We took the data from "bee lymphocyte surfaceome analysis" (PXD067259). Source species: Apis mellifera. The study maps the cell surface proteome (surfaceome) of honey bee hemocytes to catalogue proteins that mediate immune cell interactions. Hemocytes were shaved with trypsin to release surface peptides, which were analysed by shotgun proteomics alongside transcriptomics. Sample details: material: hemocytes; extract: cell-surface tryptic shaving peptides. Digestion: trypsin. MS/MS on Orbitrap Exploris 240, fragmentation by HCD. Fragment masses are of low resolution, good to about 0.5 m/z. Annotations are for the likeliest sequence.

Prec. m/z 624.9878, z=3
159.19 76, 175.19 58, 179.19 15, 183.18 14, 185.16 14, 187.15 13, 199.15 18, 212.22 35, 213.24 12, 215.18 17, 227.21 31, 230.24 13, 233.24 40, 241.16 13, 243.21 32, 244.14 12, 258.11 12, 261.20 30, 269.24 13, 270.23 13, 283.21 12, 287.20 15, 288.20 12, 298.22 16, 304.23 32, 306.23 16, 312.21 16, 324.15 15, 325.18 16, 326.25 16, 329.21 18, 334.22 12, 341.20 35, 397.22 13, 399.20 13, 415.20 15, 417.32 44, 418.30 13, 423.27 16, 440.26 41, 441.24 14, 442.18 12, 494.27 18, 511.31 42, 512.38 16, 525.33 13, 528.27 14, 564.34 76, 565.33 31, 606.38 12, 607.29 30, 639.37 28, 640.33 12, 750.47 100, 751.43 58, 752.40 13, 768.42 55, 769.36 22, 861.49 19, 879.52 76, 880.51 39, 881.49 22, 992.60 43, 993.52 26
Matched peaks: y1 +R at 175.19 | y2 +E at 304.23 | y3 +L at 417.32 | y4 +F at 564.34 | y5 +W at 750.47 | y6 +E at 879.52 | y7 +L at 992.60 | b2 +NP at 212.22 | b3 +E at 341.20 | b4 +V at 440.26 | b5 +A at 511.31 | b6 +Q at 639.37 | b7 +E at 768.42 | y2-NH3 at 287.20 | y6-H2O at 861.49 | b3-NH3 at 324.15 | b4-NH3 at 423.27 | b5-NH3 at 494.27 | immonium W at 159.19 | y3 M+1 at 418.30 | b5 M+1 at 512.38 | y4 M+1 at 565.33 | b6 M+1 at 640.33 | y5 M+1 at 751.43 | b7 M+1 at 769.36 | y6 M+1 at 880.51 | y7 M+1 at 993.52
Interpretation: NPEVAQELLEWFLER (confidence 99%)
Backbone bonds with an ion: 13 of 14
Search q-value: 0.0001
Protein's organism: Apis mellifera
Observed mass: 1871.942 Da
Order not shown by the fragments: N1-P2